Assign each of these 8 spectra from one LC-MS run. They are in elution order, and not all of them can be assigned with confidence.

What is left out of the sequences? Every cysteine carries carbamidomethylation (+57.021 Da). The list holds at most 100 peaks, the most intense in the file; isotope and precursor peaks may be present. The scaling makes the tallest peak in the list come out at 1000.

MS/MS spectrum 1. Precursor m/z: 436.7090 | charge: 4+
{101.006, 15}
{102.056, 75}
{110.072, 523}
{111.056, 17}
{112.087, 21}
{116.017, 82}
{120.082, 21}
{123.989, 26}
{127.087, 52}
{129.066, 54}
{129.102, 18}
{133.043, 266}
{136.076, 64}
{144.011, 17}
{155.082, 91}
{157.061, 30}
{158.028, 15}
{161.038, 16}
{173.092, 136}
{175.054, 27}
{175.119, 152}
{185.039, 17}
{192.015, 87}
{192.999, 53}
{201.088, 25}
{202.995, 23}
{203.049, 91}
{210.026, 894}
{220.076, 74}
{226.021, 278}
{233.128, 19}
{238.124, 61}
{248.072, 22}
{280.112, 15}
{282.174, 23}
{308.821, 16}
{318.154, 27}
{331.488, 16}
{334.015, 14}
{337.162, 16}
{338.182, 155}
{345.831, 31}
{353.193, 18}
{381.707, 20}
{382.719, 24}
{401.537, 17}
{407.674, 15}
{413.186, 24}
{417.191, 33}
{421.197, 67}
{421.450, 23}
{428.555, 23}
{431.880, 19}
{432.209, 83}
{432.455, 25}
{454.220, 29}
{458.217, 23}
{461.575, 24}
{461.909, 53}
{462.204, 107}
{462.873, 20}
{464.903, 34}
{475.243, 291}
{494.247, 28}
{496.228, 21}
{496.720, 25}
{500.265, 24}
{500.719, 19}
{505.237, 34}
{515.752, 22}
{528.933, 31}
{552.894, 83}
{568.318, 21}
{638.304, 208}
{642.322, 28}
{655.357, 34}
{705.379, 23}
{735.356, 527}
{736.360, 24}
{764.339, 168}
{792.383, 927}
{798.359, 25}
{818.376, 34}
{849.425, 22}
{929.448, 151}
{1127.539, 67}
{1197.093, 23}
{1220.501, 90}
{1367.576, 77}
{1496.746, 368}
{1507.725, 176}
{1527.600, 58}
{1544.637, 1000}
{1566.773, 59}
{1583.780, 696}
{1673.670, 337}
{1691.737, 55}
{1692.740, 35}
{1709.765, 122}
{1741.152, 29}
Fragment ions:
y1 +R	175.119
y2 +Y	338.182
y3 +H	475.243
y3 2+	238.124
y4 +Y	638.304
y5 +P	735.356
y6 +G	792.383
y7 +H	929.448
y8 2+ +T	515.752
y9 +P	1127.539
y10 2+ +R	642.322
y10 3+	428.555
y11 3+ +V	461.575
y12 +N	1496.746
y13 +S	1583.780
b2 +CS	248.072
b8 3+	318.154
b9 2+ +G	505.237
b9 3+	337.162
y3-NH3	458.217
y13-NH3	1566.773
b7-NH3	798.359
b9-H2O 2+	496.228
b9-NH3 2+	496.720
a1	133.043
a2	220.076
precursor-H2O 4+	432.209
precursor-NH3 4+	432.455
int(GP-CO)	127.087
int(GP)	155.082
immonium H	110.072
immonium R-NH3	112.087
immonium Y	136.076
y5 isotope	736.360
Plausible peptides:
1. CSNVRPTHGPYHYR (high, 99%)
Intensity explained: 50%

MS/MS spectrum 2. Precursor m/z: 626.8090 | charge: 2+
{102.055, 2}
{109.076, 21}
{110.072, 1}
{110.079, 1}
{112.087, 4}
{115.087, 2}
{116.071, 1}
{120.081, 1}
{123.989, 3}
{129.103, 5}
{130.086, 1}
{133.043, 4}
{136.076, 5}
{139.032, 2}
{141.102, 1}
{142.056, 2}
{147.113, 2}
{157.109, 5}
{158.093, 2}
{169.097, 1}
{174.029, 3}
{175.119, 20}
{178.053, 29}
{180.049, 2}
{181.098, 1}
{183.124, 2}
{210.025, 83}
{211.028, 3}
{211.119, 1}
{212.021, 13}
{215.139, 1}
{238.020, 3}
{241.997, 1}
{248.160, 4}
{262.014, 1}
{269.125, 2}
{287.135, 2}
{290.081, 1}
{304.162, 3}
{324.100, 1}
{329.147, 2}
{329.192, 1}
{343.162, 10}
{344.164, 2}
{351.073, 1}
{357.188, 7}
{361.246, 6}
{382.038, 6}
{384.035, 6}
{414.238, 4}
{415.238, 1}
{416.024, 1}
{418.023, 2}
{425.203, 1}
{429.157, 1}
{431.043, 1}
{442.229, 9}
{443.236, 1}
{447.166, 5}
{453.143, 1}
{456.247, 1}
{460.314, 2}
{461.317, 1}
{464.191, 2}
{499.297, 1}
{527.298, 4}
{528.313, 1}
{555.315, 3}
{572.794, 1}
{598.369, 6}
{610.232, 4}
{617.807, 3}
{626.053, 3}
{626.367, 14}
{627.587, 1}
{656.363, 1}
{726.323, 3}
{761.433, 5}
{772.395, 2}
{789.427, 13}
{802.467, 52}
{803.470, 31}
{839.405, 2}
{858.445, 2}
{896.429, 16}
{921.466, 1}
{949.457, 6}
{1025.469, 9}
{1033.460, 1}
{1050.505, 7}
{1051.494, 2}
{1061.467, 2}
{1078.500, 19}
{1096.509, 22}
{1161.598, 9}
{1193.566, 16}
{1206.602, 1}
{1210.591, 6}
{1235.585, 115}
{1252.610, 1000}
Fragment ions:
y1 +R	175.119
y2 +E	304.162
y3 +C	464.191
y5 +VY	726.323
y6 +L	839.405
y7 +G	896.429
y8 +E	1025.469
y9 +A	1096.509
b3 +RAE	357.188
b5 +GL	527.298
b7 +VY	789.427
b8 +C	949.457
b9 +E	1078.500
y1-H2O	157.109
y1-NH3	158.093
y2-NH3	287.135
y3-NH3	447.166
y4-NH3	610.232
b2-NH3	211.119
b7-NH3	772.395
b9-NH3	1061.467
a3	329.192
a5	499.297
a7	761.433
a8	921.466
a9	1050.505
precursor-H2O 2+	617.807
precursor	1252.610
immonium E	102.055
immonium R-NH3	112.087
immonium C(cam)	133.043
immonium Y	136.076
Plausible peptides:
1. RAEGLVYCER (fairly high, 90%)
Intensity explained: 69%

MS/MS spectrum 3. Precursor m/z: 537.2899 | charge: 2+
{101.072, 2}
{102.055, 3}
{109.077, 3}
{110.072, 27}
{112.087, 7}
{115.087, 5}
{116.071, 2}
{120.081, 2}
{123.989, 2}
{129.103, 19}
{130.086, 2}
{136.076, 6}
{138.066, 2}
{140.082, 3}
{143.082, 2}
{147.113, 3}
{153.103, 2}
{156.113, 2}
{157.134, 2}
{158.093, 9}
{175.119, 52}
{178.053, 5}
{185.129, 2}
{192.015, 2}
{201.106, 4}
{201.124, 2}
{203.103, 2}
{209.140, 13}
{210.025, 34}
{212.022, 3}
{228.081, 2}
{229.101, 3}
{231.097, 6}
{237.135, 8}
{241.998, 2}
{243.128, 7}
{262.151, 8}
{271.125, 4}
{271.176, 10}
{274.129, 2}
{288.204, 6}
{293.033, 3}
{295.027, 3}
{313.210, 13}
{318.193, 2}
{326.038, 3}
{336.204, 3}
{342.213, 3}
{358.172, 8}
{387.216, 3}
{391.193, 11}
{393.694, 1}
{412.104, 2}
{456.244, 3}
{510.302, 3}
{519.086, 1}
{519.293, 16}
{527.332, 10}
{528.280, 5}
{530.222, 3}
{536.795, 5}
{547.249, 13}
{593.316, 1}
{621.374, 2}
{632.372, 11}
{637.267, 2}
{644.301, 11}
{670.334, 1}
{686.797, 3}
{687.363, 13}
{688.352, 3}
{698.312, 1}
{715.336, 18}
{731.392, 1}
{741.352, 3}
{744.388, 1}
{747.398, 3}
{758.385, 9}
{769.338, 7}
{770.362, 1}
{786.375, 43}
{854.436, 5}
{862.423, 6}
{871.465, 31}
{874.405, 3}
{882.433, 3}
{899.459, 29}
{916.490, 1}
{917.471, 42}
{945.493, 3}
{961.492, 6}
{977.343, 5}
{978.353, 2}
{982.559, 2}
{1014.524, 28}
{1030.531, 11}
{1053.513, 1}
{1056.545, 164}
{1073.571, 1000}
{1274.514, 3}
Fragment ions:
y1 +R	175.119
y2 +L	288.204
y5 +PAA	527.332
y6 +C	687.363
y8 +MV	917.471
b3 +RMV	387.216
b4 +C	547.249
b4 2+	274.129
b5 +P	644.301
b6 +A	715.336
b6 2+	358.172
b7 +A	786.375
b7 2+	393.694
b8 +L	899.459
y1-NH3	158.093
y2-NH3	271.176
y3-NH3	342.213
y5-NH3	510.302
y6-NH3	670.334
b2-NH3	271.125
b4-NH3	530.222
b6-NH3	698.312
b8-NH3	882.433
a7	758.385
a8	871.465
precursor-H2O 2+	528.280
precursor	1073.571
immonium R-NH3	112.087
Plausible peptides:
1. RMVCPAALR (fairly high, 90%)
Intensity explained: 71%

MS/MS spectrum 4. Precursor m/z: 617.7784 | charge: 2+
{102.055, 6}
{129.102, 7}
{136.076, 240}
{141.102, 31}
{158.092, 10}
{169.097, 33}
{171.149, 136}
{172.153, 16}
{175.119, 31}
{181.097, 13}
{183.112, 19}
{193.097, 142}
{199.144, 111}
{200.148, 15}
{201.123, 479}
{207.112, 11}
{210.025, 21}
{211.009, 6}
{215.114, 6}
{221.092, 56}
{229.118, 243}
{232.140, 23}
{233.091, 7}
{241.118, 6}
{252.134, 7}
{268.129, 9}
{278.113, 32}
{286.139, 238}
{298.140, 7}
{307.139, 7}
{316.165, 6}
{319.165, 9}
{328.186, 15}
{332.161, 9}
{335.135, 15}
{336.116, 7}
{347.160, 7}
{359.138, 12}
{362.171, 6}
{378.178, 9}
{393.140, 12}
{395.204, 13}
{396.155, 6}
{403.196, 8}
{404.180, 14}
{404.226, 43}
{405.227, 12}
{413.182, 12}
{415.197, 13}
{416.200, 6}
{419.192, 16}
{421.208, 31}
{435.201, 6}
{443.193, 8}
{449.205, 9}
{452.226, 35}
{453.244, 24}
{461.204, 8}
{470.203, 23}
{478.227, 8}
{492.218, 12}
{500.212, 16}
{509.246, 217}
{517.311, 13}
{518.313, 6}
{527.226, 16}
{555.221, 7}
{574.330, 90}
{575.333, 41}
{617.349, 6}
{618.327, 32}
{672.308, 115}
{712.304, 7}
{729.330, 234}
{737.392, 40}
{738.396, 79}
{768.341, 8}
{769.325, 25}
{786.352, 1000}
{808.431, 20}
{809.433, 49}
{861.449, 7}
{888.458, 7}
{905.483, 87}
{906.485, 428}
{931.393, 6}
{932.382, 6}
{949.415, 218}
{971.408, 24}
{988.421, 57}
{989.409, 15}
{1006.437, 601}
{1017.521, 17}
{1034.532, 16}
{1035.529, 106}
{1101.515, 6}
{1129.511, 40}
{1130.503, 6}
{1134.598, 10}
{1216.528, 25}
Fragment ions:
y1 +R	175.119
y2 +G	232.140
y3 +Y	395.204
y4 +G	452.226
y5 +G	509.246
y6 +Y	672.308
y7 +G	729.330
y8 +G	786.352
y9 +Y	949.415
y10 +G	1006.437
b2 +DL	229.118
b3 +G	286.139
b4 +Y	449.205
y1-NH3	158.092
y2-NH3	215.114
y3-NH3	378.178
y4-NH3	435.201
y5-NH3	492.218
y7-NH3	712.304
y8-NH3	769.325
y9-NH3	932.382
y10-NH3	989.409
b3-H2O	268.129
a2	201.123
a4	421.208
int(GY-CO)	193.097
int(GY)	221.092
int(GYG)	278.113
int(GYGG)	335.135
immonium Y	136.076
Plausible peptides:
1. DLGYGGYGGYGR (high, 99%)
Intensity explained: 67%

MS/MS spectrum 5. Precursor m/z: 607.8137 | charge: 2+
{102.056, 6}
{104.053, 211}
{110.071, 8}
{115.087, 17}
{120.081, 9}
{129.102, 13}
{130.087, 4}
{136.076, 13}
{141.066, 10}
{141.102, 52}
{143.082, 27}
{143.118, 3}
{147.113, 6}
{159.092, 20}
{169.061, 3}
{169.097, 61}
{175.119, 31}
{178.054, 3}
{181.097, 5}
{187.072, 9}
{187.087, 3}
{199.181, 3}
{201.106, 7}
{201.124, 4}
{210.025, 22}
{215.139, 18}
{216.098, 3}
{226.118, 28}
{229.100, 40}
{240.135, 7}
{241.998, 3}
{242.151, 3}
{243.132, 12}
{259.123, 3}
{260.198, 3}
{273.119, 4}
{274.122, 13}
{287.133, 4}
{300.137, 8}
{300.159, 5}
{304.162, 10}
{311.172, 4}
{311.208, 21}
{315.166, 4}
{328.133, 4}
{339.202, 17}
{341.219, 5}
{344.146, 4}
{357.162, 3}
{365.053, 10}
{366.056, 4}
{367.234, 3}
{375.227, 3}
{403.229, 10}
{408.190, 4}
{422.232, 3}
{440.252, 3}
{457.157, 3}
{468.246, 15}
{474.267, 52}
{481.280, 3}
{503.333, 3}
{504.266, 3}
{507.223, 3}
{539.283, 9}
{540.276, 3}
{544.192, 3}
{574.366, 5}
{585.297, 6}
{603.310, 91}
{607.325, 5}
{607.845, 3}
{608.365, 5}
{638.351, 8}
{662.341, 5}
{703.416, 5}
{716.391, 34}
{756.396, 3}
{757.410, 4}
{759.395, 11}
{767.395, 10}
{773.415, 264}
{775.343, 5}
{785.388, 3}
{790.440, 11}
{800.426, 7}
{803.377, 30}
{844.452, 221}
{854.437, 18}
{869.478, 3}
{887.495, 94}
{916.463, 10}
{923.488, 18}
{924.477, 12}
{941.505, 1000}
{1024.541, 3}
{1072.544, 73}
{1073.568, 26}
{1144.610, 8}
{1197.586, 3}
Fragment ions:
y1 +R	175.119
y2 +E	304.162
y3 +V	403.229
y4 +A	474.267
y5 +E	603.310
y6 +L	716.391
y7 +G	773.415
y8 +A	844.452
y9 +P	941.505
y10 +M	1072.544
b2 +AA	143.082
b3 +M	274.122
y2-NH3	287.133
y5-H2O	585.297
y9-H2O	923.488
y9-NH3	924.477
a2	115.087
int(PA-CO)	141.102
int(PA)	169.097
int(MP-CO)	201.106
int(LE-CO)	215.139
int(PAG)	226.118
int(MP)	229.100
int(AGL)	242.151
int(LE)	243.132
int(AMP)	300.137
int(PAGL)	339.202
int(MPAG)	357.162
int(PAGLE)	468.246
int(PAGLEA)	539.283
immonium E	102.056
immonium M	104.053
Plausible peptides:
1. AAMPAGLEAVER (high, 99%)
Intensity explained: 81%

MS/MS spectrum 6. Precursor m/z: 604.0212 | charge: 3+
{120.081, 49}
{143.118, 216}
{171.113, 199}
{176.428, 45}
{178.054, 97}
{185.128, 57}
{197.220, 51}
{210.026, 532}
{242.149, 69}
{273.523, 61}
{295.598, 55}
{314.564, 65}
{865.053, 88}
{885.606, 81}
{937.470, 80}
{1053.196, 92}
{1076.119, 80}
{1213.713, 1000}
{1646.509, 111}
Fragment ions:
y10	1213.713
b2 +GL	171.113
b3 +A	242.149
a2	143.118
int(LA)	185.128
immonium F	120.081
Plausible peptides:
1. GLALEIPPLDRFLDKL (low, 60%)

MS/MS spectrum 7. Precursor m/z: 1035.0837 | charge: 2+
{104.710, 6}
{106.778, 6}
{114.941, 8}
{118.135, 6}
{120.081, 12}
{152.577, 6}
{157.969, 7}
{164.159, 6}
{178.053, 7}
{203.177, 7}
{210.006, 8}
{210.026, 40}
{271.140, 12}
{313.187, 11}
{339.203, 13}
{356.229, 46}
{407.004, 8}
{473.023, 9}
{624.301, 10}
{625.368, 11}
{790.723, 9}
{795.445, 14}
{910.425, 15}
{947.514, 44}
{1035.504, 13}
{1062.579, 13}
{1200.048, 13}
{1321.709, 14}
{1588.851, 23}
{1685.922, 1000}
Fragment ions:
y5	624.301
y8 +PIL	947.514
y11 +FLN	1321.709
y15	1685.922
b4	271.140
int(AAGL)	313.187
int(AGLP)	339.203
int(PPLGFL)	625.368
immonium F	120.081
Plausible peptides:
1. AAAGLPPLGFLNPILYQASR (low, 60%)

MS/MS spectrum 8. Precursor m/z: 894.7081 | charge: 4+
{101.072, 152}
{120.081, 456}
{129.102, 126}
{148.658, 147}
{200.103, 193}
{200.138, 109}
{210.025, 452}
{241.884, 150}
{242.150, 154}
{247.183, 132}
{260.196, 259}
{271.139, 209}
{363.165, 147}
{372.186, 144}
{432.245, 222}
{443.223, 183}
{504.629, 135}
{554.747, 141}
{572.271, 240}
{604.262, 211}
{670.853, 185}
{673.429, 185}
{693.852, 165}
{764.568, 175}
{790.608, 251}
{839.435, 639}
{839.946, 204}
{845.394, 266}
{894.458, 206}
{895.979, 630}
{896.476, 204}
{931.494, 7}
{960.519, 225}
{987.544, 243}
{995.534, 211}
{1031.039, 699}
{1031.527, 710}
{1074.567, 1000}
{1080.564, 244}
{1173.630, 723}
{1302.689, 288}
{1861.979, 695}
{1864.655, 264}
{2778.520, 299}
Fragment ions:
y2 +LK	260.196
y4 +GD	432.245
y6 +LK	673.429
y9 +ATD	960.519
y10 +N	1074.567
y11 +V	1173.630
y12 +E	1302.689
y15 2+ +FDL	839.435
y17 +AL	1861.979
y17 2+	931.494
y18 2+ +Q	995.534
y19 2+ +A	1031.039
y20 2+ +V	1080.564
b3 +EKN	372.186
b4 +A	443.223
b5 +E	572.271
y1-H2O	129.102
int(AQ)	200.103
int(LQ)	242.150
int(AQA)	271.139
int(PTEFE)	604.262
immonium Q	101.072
immonium F	120.081
Plausible peptides:
1. EKNAEPTEFELQVAQALFDLEVNATDLKGDLK (fairly high, 90%)
Intensity explained: 59%

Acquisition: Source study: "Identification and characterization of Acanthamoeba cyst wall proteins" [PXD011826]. The sample comes from Acanthamoeba castellanii str. Neff. Proteomic identification of cyst wall proteins of Acanthamoeba castellanii from purified mature cyst walls. Biological replicates were digested in solution or in gel with trypsin or chymotrypsin and analysed by LC-MS/MS to identify lectin families. Digestion was done with trypsin.